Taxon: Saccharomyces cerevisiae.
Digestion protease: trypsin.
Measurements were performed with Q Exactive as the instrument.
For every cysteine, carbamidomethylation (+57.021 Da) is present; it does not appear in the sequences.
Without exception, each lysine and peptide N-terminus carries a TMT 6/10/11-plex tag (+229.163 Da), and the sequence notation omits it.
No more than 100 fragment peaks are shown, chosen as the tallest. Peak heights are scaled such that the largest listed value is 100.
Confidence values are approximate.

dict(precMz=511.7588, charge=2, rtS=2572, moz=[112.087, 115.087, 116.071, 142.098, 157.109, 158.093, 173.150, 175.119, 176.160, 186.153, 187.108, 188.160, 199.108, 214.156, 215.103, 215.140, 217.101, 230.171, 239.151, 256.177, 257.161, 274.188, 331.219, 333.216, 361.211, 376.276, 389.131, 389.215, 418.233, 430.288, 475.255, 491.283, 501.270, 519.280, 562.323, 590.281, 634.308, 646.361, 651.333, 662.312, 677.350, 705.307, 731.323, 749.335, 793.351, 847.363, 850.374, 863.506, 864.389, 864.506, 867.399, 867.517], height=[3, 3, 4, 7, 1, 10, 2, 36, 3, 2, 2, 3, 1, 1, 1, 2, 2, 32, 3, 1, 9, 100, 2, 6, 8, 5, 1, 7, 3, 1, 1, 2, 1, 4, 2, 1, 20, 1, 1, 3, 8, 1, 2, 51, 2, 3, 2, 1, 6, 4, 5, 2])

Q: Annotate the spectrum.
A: 274.188 y(2); 749.335 b(5); 175.119 y(1); 230.171 tag ion; 634.308 b(4); 158.093 y(1)-17; 257.161 y(2)-17; 361.211 b(1); 389.215 y(3); 333.216 a(1); 519.280 b(3); 418.233 b(2); 662.312 y(6); 112.087 Imm-R-17; 731.323 b(5)-18; 187.108 int DV-28; 491.283 a(3); 389.131 int GTDD; 157.109 y(1)-18; 256.177 y(2)-18; 501.270 b(3)-18; 215.103 int DV

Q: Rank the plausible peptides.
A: MGTDDVR, confident